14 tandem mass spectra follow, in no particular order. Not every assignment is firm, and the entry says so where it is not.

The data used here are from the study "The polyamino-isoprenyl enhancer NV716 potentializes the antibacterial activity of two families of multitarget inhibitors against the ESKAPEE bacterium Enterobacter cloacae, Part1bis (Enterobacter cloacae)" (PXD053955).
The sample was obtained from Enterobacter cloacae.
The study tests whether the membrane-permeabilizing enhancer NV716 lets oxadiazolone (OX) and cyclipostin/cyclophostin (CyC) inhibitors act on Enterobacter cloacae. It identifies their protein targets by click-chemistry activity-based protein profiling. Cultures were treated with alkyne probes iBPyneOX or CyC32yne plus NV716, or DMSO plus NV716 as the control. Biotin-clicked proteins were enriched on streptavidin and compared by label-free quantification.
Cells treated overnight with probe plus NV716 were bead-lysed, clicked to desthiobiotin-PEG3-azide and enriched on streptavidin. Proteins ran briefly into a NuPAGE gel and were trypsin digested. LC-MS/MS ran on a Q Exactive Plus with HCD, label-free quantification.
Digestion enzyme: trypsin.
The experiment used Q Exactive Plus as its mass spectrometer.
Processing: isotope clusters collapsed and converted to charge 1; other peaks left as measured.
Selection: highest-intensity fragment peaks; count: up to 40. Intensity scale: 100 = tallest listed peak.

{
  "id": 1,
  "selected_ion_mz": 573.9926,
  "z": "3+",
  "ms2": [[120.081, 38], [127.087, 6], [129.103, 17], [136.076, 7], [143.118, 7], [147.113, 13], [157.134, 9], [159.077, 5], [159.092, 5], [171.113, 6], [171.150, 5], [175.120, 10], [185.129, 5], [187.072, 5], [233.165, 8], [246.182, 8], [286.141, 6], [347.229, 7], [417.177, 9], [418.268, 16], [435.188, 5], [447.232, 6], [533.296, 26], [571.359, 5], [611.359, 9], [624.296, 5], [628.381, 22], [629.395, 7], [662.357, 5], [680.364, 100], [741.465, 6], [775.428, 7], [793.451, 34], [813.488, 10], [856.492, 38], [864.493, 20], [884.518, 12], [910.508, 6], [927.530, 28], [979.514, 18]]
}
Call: KVK[+43.0058]ATGLDALFDATVK, favoured, 75%; or K[+43.0058]VKATGLDALFDATVK, outside chance, 15%
Same sequence; the site is what is uncertain.
What each peak is for the leading candidate:
Imm-F: 120.08
y1-H2O: 129.10
int. GL-CO: 143.12
y1: 147.11
int. AL-CO: 157.13
int. TG: 159.08
int. GL: 171.11
int. AL: 185.13
int. DA: 187.07
y2: 246.18
int. GLD: 286.14
y3: 347.23
y4: 418.27
int. FDAT: 435.19
y5: 533.30
b5: 571.36
b6-NH3: 611.36
b6: 628.38
y6-H2O: 662.36
y6: 680.36
b7: 741.47
y7: 793.45
b8: 856.49
y8: 864.49
b9-NH3: 910.51
b9: 927.53
y9: 979.51

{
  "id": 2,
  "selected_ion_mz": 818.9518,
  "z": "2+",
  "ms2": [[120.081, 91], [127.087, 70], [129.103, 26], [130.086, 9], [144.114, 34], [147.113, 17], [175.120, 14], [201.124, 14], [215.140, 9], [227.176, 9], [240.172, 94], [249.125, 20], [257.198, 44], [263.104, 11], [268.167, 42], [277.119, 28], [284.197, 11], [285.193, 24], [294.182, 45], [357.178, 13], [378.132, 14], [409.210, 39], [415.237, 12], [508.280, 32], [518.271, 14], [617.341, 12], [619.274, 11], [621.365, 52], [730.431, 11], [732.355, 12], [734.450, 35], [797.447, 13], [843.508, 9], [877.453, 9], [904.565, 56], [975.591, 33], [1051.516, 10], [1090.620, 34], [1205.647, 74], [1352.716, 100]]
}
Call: K[+43.0058]LFDDAGLILVDFK, probable, 90%
Molecular formula: C77H121N17O22 | Cleavages seen: 10 of 13 | Stretches of unproven order: K1-L2, A6-L8
What each peak is:
Imm-F: 120.08
y1-H2O: 129.10
y1-NH3: 130.09
a1: 144.11
y1: 147.11
int. LI: 227.18
a2: 257.20
int. FD: 263.10
b2-NH3: 268.17
int. GLI: 284.20
b2: 285.19
y2: 294.18
int. DAGL: 357.18
int. FDD: 378.13
y3: 409.21
b3-NH3: 415.24
y4: 508.28
y5: 621.37
y6: 734.45
y9: 975.59
y10: 1090.62
y11: 1205.65
y12: 1352.72

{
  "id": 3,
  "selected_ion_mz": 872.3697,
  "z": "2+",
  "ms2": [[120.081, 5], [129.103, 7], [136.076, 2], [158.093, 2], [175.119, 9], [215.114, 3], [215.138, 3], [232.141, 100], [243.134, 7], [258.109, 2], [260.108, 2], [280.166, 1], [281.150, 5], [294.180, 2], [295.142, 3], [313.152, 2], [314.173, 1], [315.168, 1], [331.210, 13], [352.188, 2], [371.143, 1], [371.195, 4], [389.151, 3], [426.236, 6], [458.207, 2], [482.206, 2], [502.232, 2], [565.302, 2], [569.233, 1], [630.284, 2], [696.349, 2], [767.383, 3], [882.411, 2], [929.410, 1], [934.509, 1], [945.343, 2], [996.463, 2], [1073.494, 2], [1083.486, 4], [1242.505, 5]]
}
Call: IEAGMPTVC[+57.0215]SESC[+47.9847]VGR, probable, 90%
Molecular formula: C67H114N20O28S3 | Cleavages seen: 10 of 15 | Stretches of unproven order: I1-E2, P6-V8, C9-E11
What each peak is:
y1-NH3: 158.09
y1: 175.12
y2-NH3: 215.11
a2: 215.14
y2: 232.14
b2: 243.13
int. EAG: 258.11
int. VC[+57.0215]: 260.11
b3: 314.17
y3: 331.21
b4: 371.20
int. EAGM: 389.15
int. PTVC[+57.0215]: 458.21
y4: 482.21
b5: 502.23
y5: 569.23
y8: 945.34
y11: 1242.51

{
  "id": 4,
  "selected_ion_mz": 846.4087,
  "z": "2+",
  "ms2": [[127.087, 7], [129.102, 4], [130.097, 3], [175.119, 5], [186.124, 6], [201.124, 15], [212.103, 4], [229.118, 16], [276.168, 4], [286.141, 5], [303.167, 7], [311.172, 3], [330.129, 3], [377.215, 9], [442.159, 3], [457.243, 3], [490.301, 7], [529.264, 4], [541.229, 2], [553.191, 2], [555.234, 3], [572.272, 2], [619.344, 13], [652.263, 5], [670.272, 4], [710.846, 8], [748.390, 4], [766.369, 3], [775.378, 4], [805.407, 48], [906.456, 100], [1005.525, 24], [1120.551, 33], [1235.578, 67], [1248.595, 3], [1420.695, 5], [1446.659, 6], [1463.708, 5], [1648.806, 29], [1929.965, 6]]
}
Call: VEGK[+43.0058]DDVTGEELTTR, probable, 90%
Molecular formula: C68H114N20O30 | Cleavages seen: 13 of 14 | Stretches of unproven order: V1-E2
What each peak is:
y1: 175.12
a2: 201.12
b2: 229.12
y2: 276.17
b3: 286.14
int. DDV: 330.13
y3: 377.22
b4: 457.24
y4: 490.30
b5: 572.27
y5: 619.34
b6-NH3: 670.27
y6: 748.39
y7: 805.41
y8: 906.46
y9: 1005.53
y10: 1120.55
y11: 1235.58
y13-NH3: 1446.66
y13: 1463.71

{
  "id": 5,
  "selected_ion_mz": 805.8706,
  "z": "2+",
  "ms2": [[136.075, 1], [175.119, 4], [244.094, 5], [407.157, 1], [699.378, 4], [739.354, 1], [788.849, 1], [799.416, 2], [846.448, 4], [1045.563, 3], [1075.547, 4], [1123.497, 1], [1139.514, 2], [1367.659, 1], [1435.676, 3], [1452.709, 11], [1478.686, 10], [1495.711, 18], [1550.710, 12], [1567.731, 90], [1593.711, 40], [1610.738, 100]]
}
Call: DQYEQMAEK[+43.0058]NRR, outside chance, 30%; or other, favoured, 70%
What each peak is:
Imm-Y: 136.08
y1: 175.12
b2: 244.09
b3: 407.16
y11-H2O^2: 739.35
y6-NH3: 799.42
y8: 1075.55
y10: 1367.66
y11-NH3: 1478.69
y11: 1495.71
p: 1610.74

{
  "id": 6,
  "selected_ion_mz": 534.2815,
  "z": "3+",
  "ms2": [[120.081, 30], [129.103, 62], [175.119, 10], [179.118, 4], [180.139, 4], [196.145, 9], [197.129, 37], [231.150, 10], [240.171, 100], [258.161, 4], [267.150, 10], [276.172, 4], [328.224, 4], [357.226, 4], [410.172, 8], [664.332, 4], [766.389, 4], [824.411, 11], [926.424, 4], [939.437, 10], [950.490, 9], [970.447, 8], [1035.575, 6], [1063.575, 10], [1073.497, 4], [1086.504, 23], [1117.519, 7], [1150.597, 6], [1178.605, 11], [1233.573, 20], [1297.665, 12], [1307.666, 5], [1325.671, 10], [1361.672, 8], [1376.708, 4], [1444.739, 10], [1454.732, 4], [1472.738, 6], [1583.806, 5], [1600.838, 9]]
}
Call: no peptide assigned

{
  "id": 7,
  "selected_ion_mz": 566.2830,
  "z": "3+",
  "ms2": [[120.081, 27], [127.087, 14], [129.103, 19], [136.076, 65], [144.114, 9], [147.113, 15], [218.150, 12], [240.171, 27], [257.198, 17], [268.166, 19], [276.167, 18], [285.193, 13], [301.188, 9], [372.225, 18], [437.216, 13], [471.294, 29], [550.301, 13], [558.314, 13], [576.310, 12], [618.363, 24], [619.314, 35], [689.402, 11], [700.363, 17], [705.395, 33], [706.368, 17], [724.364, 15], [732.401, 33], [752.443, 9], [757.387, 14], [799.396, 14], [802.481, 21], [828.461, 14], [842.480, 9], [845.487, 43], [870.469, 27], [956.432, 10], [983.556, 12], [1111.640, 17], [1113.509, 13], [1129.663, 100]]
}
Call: IAHDISSYSFVAM[+57.0215]AK, uncertain, 40%; or other, uncertain, 60%
What each peak is:
Imm-F: 120.08
y1-H2O: 129.10
Imm-Y: 136.08
y1: 147.11
y2: 218.15
b4: 437.22
b5: 550.30
y6-NH3: 706.37
b7: 724.36

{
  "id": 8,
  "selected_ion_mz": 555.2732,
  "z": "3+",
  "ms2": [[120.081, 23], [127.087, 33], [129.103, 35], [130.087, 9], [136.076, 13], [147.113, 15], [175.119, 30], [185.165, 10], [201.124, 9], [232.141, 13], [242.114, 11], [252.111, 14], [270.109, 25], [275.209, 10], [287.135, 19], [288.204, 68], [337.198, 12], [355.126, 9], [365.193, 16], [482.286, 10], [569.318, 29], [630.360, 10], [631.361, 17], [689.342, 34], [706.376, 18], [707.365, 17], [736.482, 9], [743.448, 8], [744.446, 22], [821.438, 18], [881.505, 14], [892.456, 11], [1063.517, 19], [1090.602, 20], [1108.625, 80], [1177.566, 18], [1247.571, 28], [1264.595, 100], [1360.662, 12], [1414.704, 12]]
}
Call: DK[+43.0058]ISNGNWHSHIGR, favoured, 70%; or [+43.0058]-DKISNGNWHSHIGR, outside chance, 15%
Same sequence; the site is what is uncertain.
What each peak is for the leading candidate:
y1: 175.12
int. IS: 201.12
y2: 232.14
b2-NH3: 270.11
b2: 287.14
y4: 482.29
y5: 569.32
y12^2: 689.34
y6: 706.38
y7: 892.46
y9: 1063.52
y10: 1177.57
y11-NH3: 1247.57
y11: 1264.60
y12-NH3: 1360.66

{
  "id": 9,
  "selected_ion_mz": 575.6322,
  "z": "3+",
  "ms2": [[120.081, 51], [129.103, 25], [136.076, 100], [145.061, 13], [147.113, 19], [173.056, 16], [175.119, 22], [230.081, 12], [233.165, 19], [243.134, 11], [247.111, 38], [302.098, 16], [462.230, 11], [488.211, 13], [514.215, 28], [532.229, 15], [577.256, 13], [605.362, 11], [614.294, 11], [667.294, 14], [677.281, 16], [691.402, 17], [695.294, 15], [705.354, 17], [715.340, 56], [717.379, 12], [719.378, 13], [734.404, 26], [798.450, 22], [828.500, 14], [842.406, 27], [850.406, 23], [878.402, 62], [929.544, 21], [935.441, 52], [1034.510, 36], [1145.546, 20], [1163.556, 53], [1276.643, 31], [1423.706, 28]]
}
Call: SREDINYIESLSK[+43.0058]K, uncertain, 40%; or other, uncertain, 60%
What each peak is:
y1-H2O: 129.10
Imm-Y: 136.08
y1: 147.11
b4: 488.21
y5: 605.36
b6: 715.34
y6-NH3: 717.38
y6: 734.40
a7: 850.41
b7: 878.40

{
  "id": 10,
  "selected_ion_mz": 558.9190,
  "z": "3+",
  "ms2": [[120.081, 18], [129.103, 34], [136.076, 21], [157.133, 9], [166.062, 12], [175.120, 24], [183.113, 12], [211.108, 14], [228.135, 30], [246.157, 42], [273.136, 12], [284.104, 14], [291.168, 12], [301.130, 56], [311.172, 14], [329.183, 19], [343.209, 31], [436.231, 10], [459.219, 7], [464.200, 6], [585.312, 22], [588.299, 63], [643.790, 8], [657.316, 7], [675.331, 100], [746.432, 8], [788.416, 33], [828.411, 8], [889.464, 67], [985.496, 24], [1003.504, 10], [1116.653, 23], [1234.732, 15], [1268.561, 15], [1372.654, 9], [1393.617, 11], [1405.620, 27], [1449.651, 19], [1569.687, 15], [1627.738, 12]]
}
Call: YHYEQSAVTTQPAR plus an aluminium ion in place of three protons (+23.958 Da), site not determined, uncertain, 40%; or other, uncertain, 60%
What each peak is:
Imm-Y: 136.08
y1: 175.12
y2: 246.16
a2: 273.14
b2: 301.13
y3: 343.21

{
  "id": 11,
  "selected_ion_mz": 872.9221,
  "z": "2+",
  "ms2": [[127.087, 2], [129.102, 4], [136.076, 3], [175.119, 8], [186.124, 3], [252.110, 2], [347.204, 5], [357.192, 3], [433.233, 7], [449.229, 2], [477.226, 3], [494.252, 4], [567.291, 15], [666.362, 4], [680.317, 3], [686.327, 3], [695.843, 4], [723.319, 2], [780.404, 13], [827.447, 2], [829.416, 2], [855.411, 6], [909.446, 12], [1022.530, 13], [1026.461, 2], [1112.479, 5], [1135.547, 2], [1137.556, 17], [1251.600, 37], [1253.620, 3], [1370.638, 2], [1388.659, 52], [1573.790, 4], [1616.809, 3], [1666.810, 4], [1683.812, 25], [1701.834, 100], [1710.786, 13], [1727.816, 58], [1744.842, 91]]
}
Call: [+43.0058]-AGGKHNDLENVGYTAR, uncertain, 45%; or AGGK[+43.0058]HNDLENVGYTAR, uncertain, 40%; or other, outside chance, 15%
Same sequence; the site is what is uncertain.
What each peak is for the leading candidate:
Imm-Y: 136.08
y1: 175.12
y3: 347.20
b4: 357.19
b5-NH3: 477.23
b5: 494.25
y5: 567.29
y6: 666.36
y12-NH3^2: 686.33
b7: 723.32
y7: 780.40
y8: 909.45
y9: 1022.53
y10: 1137.56
y11: 1251.60
y12-H2O: 1370.64
y12: 1388.66
y14: 1573.79
p: 1744.84

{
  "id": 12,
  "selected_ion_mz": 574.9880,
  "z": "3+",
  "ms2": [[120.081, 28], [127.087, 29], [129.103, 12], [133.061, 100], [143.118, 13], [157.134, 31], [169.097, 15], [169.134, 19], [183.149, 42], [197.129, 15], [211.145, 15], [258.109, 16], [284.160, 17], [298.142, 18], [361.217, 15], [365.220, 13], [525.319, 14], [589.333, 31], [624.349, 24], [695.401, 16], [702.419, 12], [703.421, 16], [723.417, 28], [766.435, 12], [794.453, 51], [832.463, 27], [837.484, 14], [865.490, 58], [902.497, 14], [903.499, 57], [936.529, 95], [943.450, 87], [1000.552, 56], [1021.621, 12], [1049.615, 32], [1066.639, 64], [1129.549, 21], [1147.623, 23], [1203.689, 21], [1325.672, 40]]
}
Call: VAERPAVAAALK[+43.0058]AEGLN, uncertain, 40%; or other, uncertain, 60%
What each peak is:
y1: 133.06
a2: 143.12
int. PA: 169.10
int. AEG: 258.11
b6: 624.35
b7: 723.42
b8: 794.45
b9: 865.49
b10: 936.53
y10: 1000.55
a11: 1021.62
b11: 1049.62
b12-NH3: 1203.69

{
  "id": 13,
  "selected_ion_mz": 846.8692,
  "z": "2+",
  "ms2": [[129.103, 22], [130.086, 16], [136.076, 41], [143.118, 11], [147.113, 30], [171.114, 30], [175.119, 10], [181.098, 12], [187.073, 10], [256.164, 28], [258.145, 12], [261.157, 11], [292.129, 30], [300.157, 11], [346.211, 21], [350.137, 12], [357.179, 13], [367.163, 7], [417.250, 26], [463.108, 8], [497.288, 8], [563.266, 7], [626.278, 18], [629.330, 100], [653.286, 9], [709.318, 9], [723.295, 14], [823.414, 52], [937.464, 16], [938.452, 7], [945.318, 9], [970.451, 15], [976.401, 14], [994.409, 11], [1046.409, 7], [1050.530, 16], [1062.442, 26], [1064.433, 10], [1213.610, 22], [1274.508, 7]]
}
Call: VAEGIDNPEDPDAAQK plus an aluminium ion in place of three protons (+23.958 Da), site not determined, probable, 90%
What each peak is:
y1-H2O: 129.10
y1-NH3: 130.09
a2: 143.12
y1: 147.11
b2: 171.11
int. EG: 187.07
y2-NH3: 258.15
b3: 300.16
y3: 346.21
b4: 357.18
y4: 417.25
y6: 629.33
b7: 723.30
y9: 970.45
b10-H2O: 1046.41

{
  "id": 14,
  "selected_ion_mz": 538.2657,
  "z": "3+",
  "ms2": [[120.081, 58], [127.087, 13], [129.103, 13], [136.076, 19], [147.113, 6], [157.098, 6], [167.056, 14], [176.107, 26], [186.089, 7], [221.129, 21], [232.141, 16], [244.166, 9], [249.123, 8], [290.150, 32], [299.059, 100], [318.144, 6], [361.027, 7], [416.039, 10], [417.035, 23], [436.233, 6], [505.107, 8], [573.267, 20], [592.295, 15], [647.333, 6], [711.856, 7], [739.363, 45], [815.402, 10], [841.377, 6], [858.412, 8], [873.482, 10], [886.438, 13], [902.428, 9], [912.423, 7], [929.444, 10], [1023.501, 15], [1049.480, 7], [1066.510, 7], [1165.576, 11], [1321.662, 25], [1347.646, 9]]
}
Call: FTGVAAHAGGK[+43.0058]PEDGR, outside chance, 25%; or [+43.0058]-FTGVAAHAGGKPEDGR, outside chance, 5%; or other, favoured, 70%
Same sequence; the site is what is uncertain.
What each peak is for the leading candidate:
Imm-F: 120.08
int. AGG: 186.09
a2: 221.13
y2: 232.14
b2: 249.12
y5: 573.27
y8-NH3: 841.38
y8: 858.41
y9-NH3: 912.42
y9: 929.44
b11-NH3: 1023.50
y10-NH3: 1049.48
y10: 1066.51
y14-NH3: 1347.65